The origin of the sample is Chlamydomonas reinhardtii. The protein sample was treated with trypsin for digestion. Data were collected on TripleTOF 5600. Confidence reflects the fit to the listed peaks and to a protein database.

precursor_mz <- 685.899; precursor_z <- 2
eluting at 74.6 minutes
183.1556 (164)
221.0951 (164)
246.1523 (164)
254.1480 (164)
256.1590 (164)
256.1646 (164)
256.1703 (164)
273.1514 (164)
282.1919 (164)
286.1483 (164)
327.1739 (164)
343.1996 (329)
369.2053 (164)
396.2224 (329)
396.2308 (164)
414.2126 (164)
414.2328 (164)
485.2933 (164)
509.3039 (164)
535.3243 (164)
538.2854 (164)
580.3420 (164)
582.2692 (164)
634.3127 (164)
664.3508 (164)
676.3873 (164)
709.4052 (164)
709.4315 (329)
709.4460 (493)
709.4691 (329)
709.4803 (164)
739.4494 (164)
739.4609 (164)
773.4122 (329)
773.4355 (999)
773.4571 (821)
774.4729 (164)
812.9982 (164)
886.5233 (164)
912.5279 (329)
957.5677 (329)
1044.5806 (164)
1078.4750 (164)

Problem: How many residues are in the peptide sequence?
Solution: The peptide has 14 residues.

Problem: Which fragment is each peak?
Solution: 246.1523 [y2], 676.3873 [y6], 773.4355 [y7], 886.5233 [y8], 957.5677 [y9], 1044.5806 [y10], 256.1646 [b3], 414.2328 [b5], 709.4315 [y7-64], 396.2224 [b5-18], 580.3420 [b7-18], 343.1996 [internal LAAS]

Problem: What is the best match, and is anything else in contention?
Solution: ALAASALPALVM(ox)AR, 99%

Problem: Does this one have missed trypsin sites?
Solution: None present.

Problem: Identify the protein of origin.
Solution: Large ribosomal subunit protein uL4 C-terminal domain-containing protein (CHLRE_09g397697v5, A8J0I0), residues 127 to 140.